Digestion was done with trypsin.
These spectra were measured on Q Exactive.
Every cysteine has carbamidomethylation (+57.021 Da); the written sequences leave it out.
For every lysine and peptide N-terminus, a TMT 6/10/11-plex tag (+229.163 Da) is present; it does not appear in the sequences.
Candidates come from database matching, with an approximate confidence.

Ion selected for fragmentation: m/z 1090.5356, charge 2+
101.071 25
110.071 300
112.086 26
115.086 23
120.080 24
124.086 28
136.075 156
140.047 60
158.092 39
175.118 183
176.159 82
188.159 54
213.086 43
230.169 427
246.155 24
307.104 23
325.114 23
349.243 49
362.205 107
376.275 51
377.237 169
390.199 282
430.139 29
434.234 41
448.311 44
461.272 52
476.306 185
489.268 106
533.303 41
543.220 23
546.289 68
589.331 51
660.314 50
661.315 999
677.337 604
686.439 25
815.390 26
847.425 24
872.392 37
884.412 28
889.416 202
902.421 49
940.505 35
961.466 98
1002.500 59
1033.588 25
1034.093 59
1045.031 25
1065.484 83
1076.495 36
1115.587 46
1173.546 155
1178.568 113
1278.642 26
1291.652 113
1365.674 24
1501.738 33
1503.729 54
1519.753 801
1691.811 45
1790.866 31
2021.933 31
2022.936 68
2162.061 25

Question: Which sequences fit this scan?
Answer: CVGDPGSYLLPDGCLTAR
How sure: secure

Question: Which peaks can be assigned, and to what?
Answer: 175.12 -> y1, 246.16 -> y2, 677.34 -> y6, 889.42 -> y8, 1002.50 -> y9, 1115.59 -> y10, 1278.64 -> y11, 1365.67 -> y12, 1519.75 -> y14, 1691.81 -> y16, 1790.87 -> y17, 390.20 -> b1, 489.27 -> b2, 546.29 -> b3, 661.32 -> b4, 815.39 -> b6, 902.42 -> b7, 1065.48 -> b8, 1178.57 -> b9, 1291.65 -> b10, 1503.73 -> b12, 158.09 -> y1-NH3, 660.31 -> y6-NH3, 872.39 -> y8-NH3, 1501.74 -> y14-H2O, 884.41 -> b7-H2O, 362.21 -> a1, 461.27 -> a2, 213.09 -> internal-DP, 430.14 -> internal-PDGC, 543.22 -> internal-PDGCL, 112.09 -> imm R-NH3, 136.08 -> imm Y, 230.17 -> whole tag

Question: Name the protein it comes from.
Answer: Uncharacterized protein (NEMVEDRAFT_v1g199871, A7RNV2), residues 269 to 286.

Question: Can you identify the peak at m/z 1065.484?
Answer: m/z 1065.484 = b8; the first 8 residues (CVGDPGSY), charge 1+.

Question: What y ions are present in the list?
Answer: y1, y2, y6, y8, y9, y10, y11, y12, y14, y16 and y17.